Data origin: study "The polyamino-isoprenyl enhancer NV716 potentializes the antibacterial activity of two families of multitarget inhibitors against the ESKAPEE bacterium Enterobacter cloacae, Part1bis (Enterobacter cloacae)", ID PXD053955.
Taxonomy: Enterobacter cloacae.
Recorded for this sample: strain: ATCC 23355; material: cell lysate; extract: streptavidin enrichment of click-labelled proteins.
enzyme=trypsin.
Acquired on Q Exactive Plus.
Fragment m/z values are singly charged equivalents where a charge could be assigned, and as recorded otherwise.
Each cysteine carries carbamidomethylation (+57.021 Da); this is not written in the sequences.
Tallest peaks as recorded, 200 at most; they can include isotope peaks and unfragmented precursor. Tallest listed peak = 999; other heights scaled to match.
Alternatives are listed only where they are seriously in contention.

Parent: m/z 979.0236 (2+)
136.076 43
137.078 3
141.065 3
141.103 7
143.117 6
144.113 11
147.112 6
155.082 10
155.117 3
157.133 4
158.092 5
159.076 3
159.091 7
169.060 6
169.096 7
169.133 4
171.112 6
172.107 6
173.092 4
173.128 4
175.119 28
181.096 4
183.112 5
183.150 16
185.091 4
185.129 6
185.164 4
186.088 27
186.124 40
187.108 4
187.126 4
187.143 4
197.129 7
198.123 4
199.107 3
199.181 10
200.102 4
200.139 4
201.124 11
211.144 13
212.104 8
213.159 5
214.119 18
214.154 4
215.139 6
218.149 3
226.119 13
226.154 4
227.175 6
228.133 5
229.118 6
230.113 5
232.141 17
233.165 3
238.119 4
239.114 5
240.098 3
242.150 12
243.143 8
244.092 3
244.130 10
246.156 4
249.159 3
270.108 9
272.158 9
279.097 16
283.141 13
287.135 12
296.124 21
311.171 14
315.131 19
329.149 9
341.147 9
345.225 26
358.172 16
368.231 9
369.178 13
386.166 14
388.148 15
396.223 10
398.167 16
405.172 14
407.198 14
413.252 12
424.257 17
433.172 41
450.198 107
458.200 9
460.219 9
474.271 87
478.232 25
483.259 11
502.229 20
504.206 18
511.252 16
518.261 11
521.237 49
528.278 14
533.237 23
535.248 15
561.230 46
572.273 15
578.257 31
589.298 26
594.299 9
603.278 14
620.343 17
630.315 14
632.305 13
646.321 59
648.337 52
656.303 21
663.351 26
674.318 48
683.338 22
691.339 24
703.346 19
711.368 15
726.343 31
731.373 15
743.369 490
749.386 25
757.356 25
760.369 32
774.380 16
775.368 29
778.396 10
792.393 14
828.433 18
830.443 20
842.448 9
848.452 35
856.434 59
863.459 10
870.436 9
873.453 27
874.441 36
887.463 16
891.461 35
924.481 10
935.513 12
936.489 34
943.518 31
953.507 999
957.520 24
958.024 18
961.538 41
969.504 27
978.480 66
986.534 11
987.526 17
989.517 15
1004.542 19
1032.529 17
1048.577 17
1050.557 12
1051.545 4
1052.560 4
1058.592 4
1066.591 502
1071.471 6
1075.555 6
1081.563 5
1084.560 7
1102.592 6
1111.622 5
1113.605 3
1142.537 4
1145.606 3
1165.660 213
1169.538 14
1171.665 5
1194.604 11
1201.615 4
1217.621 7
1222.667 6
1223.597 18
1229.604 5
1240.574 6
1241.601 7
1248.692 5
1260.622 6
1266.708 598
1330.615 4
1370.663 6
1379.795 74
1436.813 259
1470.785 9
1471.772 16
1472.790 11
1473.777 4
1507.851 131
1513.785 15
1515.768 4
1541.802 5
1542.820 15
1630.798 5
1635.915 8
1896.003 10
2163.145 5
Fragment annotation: imm. Y = 136.076; imm. Y 13C = 137.078; internal-GI-28 = 143.117; internal-PG = 155.082; y1-17 = 158.092; internal-GI = 171.112; internal-TV-28 = 173.128; y1 = 175.119; internal-TV-18 = 183.112; internal-LP-28 = 183.150; internal-VL-28 = 185.164; internal-IT-28 = 187.143; internal-IT-18 = 197.129; internal-TV = 201.124; internal-LP = 211.144; internal-VL = 213.159; internal-IT = 215.139; y2 = 232.141; internal-AGI = 242.150; internal-K(carb)A = 243.143; internal-PGD = 270.108; b2 = 279.097; internal-DK(carb) = 287.135; y3 = 345.225; internal-DK(carb)A = 358.172; internal-K(carb)AGI = 413.252; b3-17 = 433.172; b3 = 450.198; y4 = 474.271; b4-17 = 504.206; b4 = 521.237; b5-17 = 561.230; y5-17 = 572.273; b5 = 578.257; y5 = 589.298; y6 = 646.321; a6 = 663.351; b6-17 = 674.318; b6 = 691.339; y7-17 = 726.343; y7 = 743.369; b7-18 = 774.380; b7-17 = 775.368; b7 = 792.393; b16^2 = 863.459; b8-18 = 873.453; b8 = 891.461; y9-17 = 936.489; y9 = 953.507; b9-18 = 986.534; b9-17 = 987.526; b9 = 1004.542; y10-18 = 1048.577; y10 = 1066.591; b10-17 = 1084.560; y11 = 1165.660; y12-18 = 1248.692; y12 = 1266.708; y13 = 1379.795; y14 = 1436.813; y15 = 1507.851
Peptide call: YDK(carb)AGITVLPIPGDELGR
Probability correct: 0.90
Modifications: carbamylation on K3
Elemental formula: C87H141N23O28
Theoretical neutral mass: 1956.0316 Da
Mass error: +0.5 ppm
Cleavages seen: 15 of 17
Precursor neutral mass: 1956.033 Da
Order taken from the database: Y1-D2, P10-I11